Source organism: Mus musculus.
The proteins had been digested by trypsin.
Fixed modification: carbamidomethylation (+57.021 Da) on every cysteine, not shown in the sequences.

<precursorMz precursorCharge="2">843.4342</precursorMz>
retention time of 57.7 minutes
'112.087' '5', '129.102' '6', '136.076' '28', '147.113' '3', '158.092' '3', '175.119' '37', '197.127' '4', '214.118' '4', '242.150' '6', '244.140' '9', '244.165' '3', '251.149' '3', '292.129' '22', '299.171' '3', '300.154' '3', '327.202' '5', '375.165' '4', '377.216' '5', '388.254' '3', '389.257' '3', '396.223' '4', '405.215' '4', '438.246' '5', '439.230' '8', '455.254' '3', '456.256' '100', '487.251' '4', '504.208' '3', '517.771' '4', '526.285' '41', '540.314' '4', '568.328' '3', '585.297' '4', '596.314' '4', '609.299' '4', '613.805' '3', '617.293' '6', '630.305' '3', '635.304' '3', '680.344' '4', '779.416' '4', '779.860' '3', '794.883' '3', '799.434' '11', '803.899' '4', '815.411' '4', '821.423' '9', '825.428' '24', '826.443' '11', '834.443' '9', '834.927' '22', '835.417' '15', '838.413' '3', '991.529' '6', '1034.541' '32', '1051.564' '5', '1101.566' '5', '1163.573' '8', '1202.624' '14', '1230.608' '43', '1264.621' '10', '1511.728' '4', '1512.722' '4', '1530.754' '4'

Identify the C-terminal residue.
Arginine, R.

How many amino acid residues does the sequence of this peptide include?
Length: 15 residues.

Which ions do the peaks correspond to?
175.12: y1, 456.26: y4, 585.30: y5, 1051.56: y9, 526.29: y9^2, 292.13: b3, 405.22: b4, 635.30: b6, 1101.57: b10, 1230.61: b11, 158.09: y1-NH3, 244.14: y2-H2O, 438.25: y4-H2O, 439.23: y4-NH3, 838.41: y7-NH3, 1034.54: y9-NH3, 517.77: y9-NH3^2, 1163.57: y10-NH3, 1264.62: y11-NH3, 617.29: b6-H2O, 377.22: a4, 834.93: precursor-NH3^2, 197.13: internal PV, 214.12: internal VN, 596.31: internal PVNRE, 112.09: imm(R-NH3), 136.08: imm(Y)

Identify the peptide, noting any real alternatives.
AGYLTEPVNREPPSR (almost certain, 99%)

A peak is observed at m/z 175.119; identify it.
m/z 175.119 is assigned as y1, that is, the last residue (R), charge 1+.

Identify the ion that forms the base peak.
m/z 456.256, ion y4, the last 4 residues (PPSR), charge 1+.

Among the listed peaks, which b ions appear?
b3, b4, b6, b10 and b11.

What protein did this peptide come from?
Glycerol-3-phosphate dehydrogenase, mitochondrial (Gpd2, Q64521), residues 43 to 57.